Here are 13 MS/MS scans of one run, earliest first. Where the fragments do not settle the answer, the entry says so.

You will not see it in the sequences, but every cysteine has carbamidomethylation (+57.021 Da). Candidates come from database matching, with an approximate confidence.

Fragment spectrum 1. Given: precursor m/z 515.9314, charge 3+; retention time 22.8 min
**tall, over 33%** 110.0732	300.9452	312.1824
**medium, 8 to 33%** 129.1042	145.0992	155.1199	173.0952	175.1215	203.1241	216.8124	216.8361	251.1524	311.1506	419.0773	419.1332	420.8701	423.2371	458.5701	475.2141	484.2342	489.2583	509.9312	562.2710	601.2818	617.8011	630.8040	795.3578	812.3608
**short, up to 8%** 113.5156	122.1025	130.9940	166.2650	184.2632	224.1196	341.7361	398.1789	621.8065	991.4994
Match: TALHGATVSSHGDHR
Estimated probability: 99%
Fragment assignments: 175.1215 is y1; 312.1824 is y2; 484.2342 is y4; 311.1506 is y5++; 795.3578 is y7; 398.1789 is y7++; 562.2710 is y11++; 630.8040 is y12++; 420.8701 is y12+++; 458.5701 is y13+++; 173.0952 is b2; 423.2371 is b4; 617.8011 is b13++; 621.8065 is y12-H2O++; 145.0992 is a2; 509.9312 is parent-H2O+++; 251.1524 is internal LH; 110.0732 is Imm-H

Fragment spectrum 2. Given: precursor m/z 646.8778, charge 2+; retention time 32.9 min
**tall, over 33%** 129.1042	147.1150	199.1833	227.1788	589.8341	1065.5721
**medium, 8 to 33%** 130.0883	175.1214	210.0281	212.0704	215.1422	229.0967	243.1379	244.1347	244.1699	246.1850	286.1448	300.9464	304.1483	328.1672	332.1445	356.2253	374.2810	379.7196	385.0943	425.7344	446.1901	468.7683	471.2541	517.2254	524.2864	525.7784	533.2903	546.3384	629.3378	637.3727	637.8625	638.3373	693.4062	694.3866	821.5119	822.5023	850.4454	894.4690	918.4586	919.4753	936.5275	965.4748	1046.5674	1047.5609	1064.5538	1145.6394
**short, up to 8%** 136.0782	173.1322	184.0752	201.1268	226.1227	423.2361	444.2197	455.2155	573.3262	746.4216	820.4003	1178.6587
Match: ILEDKFGDKVK picked at isotope +1
Estimated probability: 99%
Fragment assignments: 147.1150 is y1; 246.1850 is y2; 374.2810 is y3; 546.3384 is y5; 693.4062 is y6; 936.5275 is y8; 468.7683 is y8++; 1065.5721 is y9; 533.2903 is y9++; 1178.6587 is y10; 589.8341 is y10++; 227.1788 is b2; 356.2253 is b3; 471.2541 is b4; 746.4216 is b6; 1046.5674 is b9; 1145.6394 is b10; 573.3262 is b10++; 129.1042 is y1-H2O; 130.0883 is y1-NH3; 1047.5609 is y9-H2O; 524.2864 is y9-H2O++; 199.1833 is a2; 637.3727 is parent-H2O++; 637.8625 is parent-NH3++; 215.1422 is internal LE-CO; 243.1379 is internal LE; 244.1347 is internal DK

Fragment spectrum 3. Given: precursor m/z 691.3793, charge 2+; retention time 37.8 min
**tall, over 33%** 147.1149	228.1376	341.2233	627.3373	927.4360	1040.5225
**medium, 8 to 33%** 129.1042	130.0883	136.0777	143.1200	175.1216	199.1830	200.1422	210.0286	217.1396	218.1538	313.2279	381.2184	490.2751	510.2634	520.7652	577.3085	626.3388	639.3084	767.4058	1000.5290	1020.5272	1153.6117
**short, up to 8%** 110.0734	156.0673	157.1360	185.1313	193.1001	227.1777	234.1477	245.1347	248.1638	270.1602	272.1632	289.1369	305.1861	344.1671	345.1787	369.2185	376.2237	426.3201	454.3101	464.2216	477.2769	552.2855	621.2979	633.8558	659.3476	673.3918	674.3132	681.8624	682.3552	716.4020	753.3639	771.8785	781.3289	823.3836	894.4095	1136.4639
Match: GGLILCKEEYAK picked at isotope +1
Estimated probability: 99%
Fragment assignments: 147.1149 is y1; 218.1538 is y2; 381.2184 is y3; 510.2634 is y4; 639.3084 is y5; 767.4058 is y6; 927.4360 is y7; 464.2216 is y7++; 1040.5225 is y8; 520.7652 is y8++; 1153.6117 is y9; 577.3085 is y9++; 633.8558 is y10++; 228.1376 is b3; 341.2233 is b4; 454.3101 is b5; 1000.5290 is b9; 129.1042 is y1-H2O; 130.0883 is y1-NH3; 621.2979 is y5-H2O; 200.1422 is a3; 313.2279 is a4; 681.8624 is parent-H2O++; 682.3552 is parent-NH3++; 199.1830 is internal LI-CO; 227.1777 is internal LI; 289.1369 is internal CK; 136.0777 is Imm-Y

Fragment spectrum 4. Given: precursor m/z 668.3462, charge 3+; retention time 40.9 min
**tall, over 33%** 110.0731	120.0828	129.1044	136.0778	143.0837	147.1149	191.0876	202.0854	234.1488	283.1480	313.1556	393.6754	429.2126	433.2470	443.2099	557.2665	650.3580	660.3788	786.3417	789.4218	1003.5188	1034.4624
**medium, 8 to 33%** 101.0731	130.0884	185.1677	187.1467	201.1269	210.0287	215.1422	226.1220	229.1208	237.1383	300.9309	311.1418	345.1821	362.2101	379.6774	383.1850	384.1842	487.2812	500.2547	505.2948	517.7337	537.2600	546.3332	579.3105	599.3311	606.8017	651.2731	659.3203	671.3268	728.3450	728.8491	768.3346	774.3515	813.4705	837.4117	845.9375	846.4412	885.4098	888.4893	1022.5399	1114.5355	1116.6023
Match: FYNHSHVIDVENIAQSK picked at isotope +2
Estimated probability: 99%
Fragment assignments: 147.1149 is y1; 234.1488 is y2; 362.2101 is y3; 433.2470 is y4; 546.3332 is y5; 660.3788 is y6; 789.4218 is y7; 888.4893 is y8; 1003.5188 is y9; 1116.6023 is y10; 845.9375 is y15++; 311.1418 is b2; 786.3417 is b6; 393.6754 is b6++; 885.4098 is b7; 443.2099 is b7++; 557.2665 is b9++; 606.8017 is b10++; 671.3268 is b11++; 728.3450 is b12++; 129.1044 is y1-H2O; 130.0884 is y1-NH3; 345.1821 is y3-NH3; 599.3311 is y11-H2O++; 768.3346 is b6-H2O; 283.1480 is a2; 201.1269 is internal ID-CO; 229.1208 is internal ID; 237.1383 is internal HV; 101.0731 is Imm-Q; 110.0731 is Imm-H; 120.0828 is Imm-F; 136.0778 is Imm-Y; 728.8491 is b12++ 13C; 846.4412 is y15++ 13C

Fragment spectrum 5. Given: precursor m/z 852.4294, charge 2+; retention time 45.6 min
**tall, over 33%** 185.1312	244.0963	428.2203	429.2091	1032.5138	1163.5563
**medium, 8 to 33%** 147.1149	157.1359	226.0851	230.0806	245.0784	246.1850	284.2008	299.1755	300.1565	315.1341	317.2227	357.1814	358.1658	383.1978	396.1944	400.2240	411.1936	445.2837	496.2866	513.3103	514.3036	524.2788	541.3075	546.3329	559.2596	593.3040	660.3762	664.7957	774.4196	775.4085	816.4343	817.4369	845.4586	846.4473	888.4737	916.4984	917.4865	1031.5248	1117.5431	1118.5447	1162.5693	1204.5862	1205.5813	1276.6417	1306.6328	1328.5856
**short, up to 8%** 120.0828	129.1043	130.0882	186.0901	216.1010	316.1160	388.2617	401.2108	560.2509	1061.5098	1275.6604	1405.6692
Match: LANEIMDAAN(deam)NTGAAVK
Estimated probability: 90%
Fragment assignments: 147.1149 is y1; 246.1850 is y2; 317.2227 is y3; 388.2617 is y4; 445.2837 is y5; 546.3329 is y6; 660.3762 is y7; 775.4085 is y8; 846.4473 is y9; 917.4865 is y10; 1032.5138 is y11; 1163.5563 is y12; 1276.6417 is y13; 1405.6692 is y14; 185.1312 is b2; 299.1755 is b3; 428.2203 is b4; 541.3075 is b5; 129.1043 is y1-H2O; 130.0882 is y1-NH3; 411.1936 is b4-NH3; 524.2788 is b5-NH3; 157.1359 is a2; 400.2240 is a4; 513.3103 is a5; 186.0901 is internal AN; 216.1010 is internal NT; 226.0851 is internal NE-H2O; 230.0806 is internal N(deam)N; 244.0963 is internal NE; 315.1341 is internal ANE; 357.1814 is internal NEI

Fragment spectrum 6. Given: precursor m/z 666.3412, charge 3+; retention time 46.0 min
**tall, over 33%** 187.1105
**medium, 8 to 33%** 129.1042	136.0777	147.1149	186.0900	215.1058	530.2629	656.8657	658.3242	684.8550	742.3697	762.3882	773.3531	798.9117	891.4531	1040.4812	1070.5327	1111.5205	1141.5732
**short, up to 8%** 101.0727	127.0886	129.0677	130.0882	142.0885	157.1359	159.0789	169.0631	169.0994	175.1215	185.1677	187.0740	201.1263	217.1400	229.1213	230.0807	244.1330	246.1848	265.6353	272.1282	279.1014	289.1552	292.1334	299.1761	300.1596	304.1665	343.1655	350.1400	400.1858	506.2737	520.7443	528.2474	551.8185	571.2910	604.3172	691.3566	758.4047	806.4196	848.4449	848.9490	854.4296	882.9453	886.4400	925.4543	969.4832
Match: DVGQLDGGIATYGKDEMVK picked at isotope +1
Estimated probability: 99%
Fragment assignments: 147.1149 is y1; 246.1848 is y2; 506.2737 is y4; 806.4196 is y7; 969.4832 is y8; 1070.5327 is y9; 1141.5732 is y10; 571.2910 is y10++; 684.8550 is y13++; 742.3697 is y14++; 798.9117 is y15++; 891.4531 is y17++; 215.1058 is b2; 272.1282 is b3; 400.1858 is b4; 925.4543 is b18++; 129.1042 is y1-H2O; 130.0882 is y1-NH3; 854.4296 is y16-NH3++; 882.9453 is y17-NH3++; 187.1105 is a2; 244.1330 is a3; 186.0900 is internal GQ; 201.1263 is internal LD-CO; 229.1213 is internal LD; 230.0807 is internal DGG; 299.1761 is internal GQL; 343.1655 is internal LDGG; 101.0727 is Imm-Q; 136.0777 is Imm-Y

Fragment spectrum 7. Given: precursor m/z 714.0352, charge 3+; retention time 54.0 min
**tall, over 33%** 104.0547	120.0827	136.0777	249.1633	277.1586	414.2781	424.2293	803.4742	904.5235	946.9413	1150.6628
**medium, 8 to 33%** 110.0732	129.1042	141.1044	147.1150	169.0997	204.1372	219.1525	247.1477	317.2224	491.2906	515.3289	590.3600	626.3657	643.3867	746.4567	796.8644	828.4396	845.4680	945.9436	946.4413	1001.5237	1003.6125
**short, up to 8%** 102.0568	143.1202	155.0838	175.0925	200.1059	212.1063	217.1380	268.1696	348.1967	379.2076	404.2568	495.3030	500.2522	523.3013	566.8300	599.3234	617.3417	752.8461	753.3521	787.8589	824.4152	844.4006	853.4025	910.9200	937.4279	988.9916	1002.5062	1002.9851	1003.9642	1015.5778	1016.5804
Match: KM(ox)LLDPNYFGTMLVHTDK picked at isotope +1
Estimated probability: 60%
Could also be: other (40%)
Fragment assignments: 147.1150 is y1; 500.2522 is y4; 599.3234 is y5; 1001.5237 is y9; 617.3417 is b5; 828.4396 is b7; 129.1042 is y1-H2O; 348.1967 is y6-NH3++; 104.0547 is Imm-M; 110.0732 is Imm-H; 120.0827 is Imm-F; 136.0777 is Imm-Y

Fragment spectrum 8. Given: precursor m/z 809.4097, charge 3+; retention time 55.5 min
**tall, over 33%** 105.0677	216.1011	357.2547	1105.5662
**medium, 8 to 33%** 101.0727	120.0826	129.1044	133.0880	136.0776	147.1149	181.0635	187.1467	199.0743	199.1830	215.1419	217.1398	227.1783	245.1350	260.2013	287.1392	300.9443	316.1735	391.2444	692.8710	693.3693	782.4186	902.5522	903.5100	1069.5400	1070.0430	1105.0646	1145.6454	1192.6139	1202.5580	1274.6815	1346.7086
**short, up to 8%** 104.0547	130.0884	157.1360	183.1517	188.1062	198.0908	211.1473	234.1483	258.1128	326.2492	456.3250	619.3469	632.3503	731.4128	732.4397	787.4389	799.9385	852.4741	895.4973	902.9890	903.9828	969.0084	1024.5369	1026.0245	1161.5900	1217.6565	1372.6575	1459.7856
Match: SQASDMTMLIEFDKNEQVPIK picked at isotope +2
Estimated probability: 99%
Fragment assignments: 147.1149 is y1; 260.2013 is y2; 357.2547 is y3; 456.3250 is y4; 1217.6565 is y10; 1346.7086 is y11; 1459.7856 is y12; 852.4741 is y14++; 902.9890 is y15++; 1026.0245 is y17++; 1069.5400 is y18++; 1105.0646 is y19++; 216.1011 is b2; 287.1392 is b3; 129.1044 is y1-H2O; 130.0884 is y1-NH3; 198.0908 is b2-H2O; 199.0743 is b2-NH3; 188.1062 is a2; 101.0727 is Imm-Q; 104.0547 is Imm-M; 120.0826 is Imm-F; 1070.0430 is y18++ 13C; 1105.5662 is y19++ 13C

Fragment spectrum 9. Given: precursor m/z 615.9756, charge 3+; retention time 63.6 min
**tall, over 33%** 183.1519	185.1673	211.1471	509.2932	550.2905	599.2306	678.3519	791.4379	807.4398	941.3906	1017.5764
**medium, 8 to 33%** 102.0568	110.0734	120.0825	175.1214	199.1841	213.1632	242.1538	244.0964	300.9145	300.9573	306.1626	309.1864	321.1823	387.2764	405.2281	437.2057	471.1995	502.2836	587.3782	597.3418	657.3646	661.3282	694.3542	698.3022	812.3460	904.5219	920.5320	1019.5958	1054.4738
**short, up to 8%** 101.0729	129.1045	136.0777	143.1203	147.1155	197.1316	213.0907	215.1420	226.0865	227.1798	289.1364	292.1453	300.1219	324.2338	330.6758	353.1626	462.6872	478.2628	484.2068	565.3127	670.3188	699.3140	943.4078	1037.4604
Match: HSQMDVNELLQLMMR picked at isotope +1
Estimated probability: 99%
Fragment assignments: 175.1214 is y1; 306.1626 is y2; 437.2057 is y3; 550.2905 is y4; 678.3519 is y5; 791.4379 is y6; 904.5219 is y7; 353.1626 is b3; 484.2068 is b4; 599.2306 is b5; 300.1219 is b5++; 698.3022 is b6; 812.3460 is b7; 941.3906 is b8; 471.1995 is b8++; 1054.4738 is b9; 289.1364 is y2-NH3; 661.3282 is y5-NH3; 462.6872 is b8-NH3++; 101.0729 is Imm-Q; 102.0568 is Imm-E; 110.0734 is Imm-H

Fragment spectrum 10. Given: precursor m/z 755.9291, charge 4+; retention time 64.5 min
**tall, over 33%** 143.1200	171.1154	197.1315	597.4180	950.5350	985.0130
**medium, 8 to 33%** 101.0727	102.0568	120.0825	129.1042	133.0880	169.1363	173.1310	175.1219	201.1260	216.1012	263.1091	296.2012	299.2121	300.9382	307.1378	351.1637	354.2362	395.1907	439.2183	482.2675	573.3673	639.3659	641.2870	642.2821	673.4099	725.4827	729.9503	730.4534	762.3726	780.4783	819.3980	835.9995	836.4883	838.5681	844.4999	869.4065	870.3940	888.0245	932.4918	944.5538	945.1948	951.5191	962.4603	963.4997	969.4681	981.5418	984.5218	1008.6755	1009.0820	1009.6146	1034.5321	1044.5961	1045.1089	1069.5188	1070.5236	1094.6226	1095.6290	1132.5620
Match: AVFDEEKIAELSQTIAEHGLIQPIIVR picked at isotope +1
Estimated probability: 99%
Fragment assignments: 175.1219 is y1; 597.4180 is y5; 299.2121 is y5++; 725.4827 is y6; 838.5681 is y7; 1008.6755 is y9; 573.3673 is y10++; 673.4099 is y12++; 729.9503 is y13++; 780.4783 is y14++; 844.4999 is y15++; 888.0245 is y16++; 944.5538 is y17++; 1009.0820 is y18++; 1044.5961 is y19++; 950.5350 is y25+++; 171.1154 is b2; 819.3980 is b7; 932.4918 is b8; 1132.5620 is b10; 835.9995 is y15-NH3++; 143.1200 is a2; 173.1310 is internal LS-CO; 201.1260 is internal LS; 216.1012 is internal SQ; 101.0727 is Imm-Q; 102.0568 is Imm-E; 120.0825 is Imm-F; 730.4534 is y13++ 13C

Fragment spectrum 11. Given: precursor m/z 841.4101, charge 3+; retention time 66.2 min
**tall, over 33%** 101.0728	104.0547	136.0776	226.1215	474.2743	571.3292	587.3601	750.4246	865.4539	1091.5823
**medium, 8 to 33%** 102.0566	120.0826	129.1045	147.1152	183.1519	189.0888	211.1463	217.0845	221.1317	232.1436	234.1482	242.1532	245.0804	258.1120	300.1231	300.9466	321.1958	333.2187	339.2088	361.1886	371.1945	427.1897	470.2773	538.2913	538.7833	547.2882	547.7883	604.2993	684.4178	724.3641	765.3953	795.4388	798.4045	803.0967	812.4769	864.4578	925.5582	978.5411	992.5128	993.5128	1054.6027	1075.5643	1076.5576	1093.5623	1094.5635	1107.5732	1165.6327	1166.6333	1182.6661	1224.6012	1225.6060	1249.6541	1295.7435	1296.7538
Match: DTTFDWKLEYDEIDYIIEGR picked at isotope +1
Estimated probability: 90%
Fragment assignments: 232.1436 is y2; 361.1886 is y3; 474.2743 is y4; 587.3601 is y5; 750.4246 is y6; 865.4539 is y7; 978.5411 is y8; 217.0845 is b2; 300.1231 is b3-H2O; 189.0888 is a2; 102.0566 is Imm-E; 120.0826 is Imm-F; 136.0776 is Imm-Y

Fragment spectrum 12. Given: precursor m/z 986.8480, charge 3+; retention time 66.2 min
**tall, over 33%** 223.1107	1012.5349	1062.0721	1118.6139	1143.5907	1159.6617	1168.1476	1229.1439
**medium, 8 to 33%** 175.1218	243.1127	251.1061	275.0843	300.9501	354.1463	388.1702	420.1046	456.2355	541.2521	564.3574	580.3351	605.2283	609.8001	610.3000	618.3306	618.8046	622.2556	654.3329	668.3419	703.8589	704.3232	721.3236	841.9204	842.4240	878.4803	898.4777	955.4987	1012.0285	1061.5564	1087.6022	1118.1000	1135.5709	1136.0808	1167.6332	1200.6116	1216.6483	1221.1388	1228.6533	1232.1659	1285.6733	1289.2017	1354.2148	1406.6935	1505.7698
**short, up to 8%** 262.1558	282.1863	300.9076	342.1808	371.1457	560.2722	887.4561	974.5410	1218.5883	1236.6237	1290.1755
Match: SYENQVIVN(deam)LISSQIDADRMDYLLR picked at isotope +2
Estimated probability: 60%
Could also be: SYENQVIVNLISSQ(deam)IDADRMDYLLR picked at isotope +2 (25%); other (15%)
Fragment assignments for the leading candidate: 175.1218 is y1; 564.3574 is y4; 841.9204 is y14++; 1232.1659 is y21++; 251.1061 is b2; 622.2556 is b5; 721.3236 is b6; 1135.5709 is y9-NH3; 605.2283 is b5-NH3; 1143.5907 is b10-H2O; 223.1107 is a2; 842.4240 is y14++ 13C

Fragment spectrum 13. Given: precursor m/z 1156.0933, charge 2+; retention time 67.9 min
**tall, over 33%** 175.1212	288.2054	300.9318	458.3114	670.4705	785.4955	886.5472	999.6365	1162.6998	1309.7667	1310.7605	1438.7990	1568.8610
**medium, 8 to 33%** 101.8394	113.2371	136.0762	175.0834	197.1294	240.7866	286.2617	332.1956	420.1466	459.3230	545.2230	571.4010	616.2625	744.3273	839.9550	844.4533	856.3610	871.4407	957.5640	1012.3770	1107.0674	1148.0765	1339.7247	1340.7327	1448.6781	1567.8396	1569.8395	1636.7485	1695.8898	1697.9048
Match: VTNDN(deam)AQEEFYLTDVIGILR
Estimated probability: 60%
Could also be: VTN(deam)DNAQEEFYLTDVIGILR (35%)
The doubt is over which residue is modified.
Fragment assignments for the leading candidate: 175.1212 is y1; 288.2054 is y2; 458.3114 is y4; 571.4010 is y5; 670.4705 is y6; 785.4955 is y7; 886.5472 is y8; 999.6365 is y9; 1162.6998 is y10; 1309.7667 is y11; 1438.7990 is y12; 1567.8396 is y13; 1695.8898 is y14; 545.2230 is b5; 616.2625 is b6; 744.3273 is b7; 839.9550 is y14-NH3++; 136.0762 is Imm-Y; 1310.7605 is y11 13C

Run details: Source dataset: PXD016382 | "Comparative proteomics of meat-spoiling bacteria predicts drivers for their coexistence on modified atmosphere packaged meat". Recorded for this sample: material: bacterial cells; medium: meat simulation medium; time: exponential growth phase. Proteolysis: trypsin. Setup: Q Exactive HF-X, HCD.